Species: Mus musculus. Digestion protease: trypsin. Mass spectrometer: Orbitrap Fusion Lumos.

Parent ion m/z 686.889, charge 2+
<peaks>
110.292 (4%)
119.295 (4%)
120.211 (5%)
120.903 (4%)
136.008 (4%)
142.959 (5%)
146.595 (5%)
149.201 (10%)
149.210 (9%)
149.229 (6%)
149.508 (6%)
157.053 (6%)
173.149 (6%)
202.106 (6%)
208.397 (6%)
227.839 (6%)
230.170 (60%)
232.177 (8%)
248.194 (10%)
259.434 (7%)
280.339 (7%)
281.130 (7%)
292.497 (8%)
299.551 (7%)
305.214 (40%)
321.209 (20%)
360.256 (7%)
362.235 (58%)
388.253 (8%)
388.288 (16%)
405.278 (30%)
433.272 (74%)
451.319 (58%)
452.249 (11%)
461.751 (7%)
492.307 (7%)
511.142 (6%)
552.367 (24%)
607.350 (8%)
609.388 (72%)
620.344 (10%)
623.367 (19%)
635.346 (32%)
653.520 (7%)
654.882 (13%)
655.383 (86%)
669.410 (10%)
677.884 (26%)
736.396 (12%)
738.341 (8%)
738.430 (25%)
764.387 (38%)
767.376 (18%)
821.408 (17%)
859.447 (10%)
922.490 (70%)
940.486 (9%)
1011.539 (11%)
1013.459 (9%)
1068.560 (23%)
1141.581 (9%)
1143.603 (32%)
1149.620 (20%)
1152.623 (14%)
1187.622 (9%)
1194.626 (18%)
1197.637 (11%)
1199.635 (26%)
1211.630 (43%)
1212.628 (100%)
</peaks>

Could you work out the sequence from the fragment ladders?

The neutral mass of the precursor (m/z 686.889, 2+) is 1371.763 Da.

y ions: C-terminus first, starting mass water plus a proton (19.018):
y1 451.319: +432.301 = K(+304.21)
y2 552.367: +101.048 = T
y3 609.388: +57.021 = G
y4 738.430: +129.042 = E
y6 1011.539: +273.109 = possibly S + W (order not shown)
Whole peptide (MH+) minus the last y ion: 361.23 = G with the terminal +304.21

b fragments, read from the N-terminus, starting with one proton (1.007):
b1 362.235: +361.228 = G with the terminal +304.21
b2 433.272: +71.037 = A
b ion 635.346: +202.074 = possibly A + M, or C + V, or D + S (order not shown)
b ion 764.387: +129.041 = E
b ion 821.408: +57.021 = G
MH+ minus water minus the last b ion: 533.35 = possibly K(+304.21) + T (order not shown)

Sequence with mass gaps: [+304.2071]-GA<202.074>EGTK[+304.2071].

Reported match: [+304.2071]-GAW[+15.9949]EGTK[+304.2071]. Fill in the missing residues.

Gap 202.074 -> W[+15.9949] (202.074)
Peptide mass: 1371.764 Da (calculated).

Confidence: highly likely, 90%
Interpreted peaks:
whole tag: 305.214
b1: 362.235
a2: 405.278
b2: 433.272
y1: 451.319
y5-H2O 2+: 461.751
y2: 552.367
a3: 607.350
y3: 609.388
b3: 635.346
prec-H2O 2+: 677.884
a4: 736.396
y4: 738.430
b4: 764.387
b5: 821.408
y5-H2O: 922.490
y6: 1011.539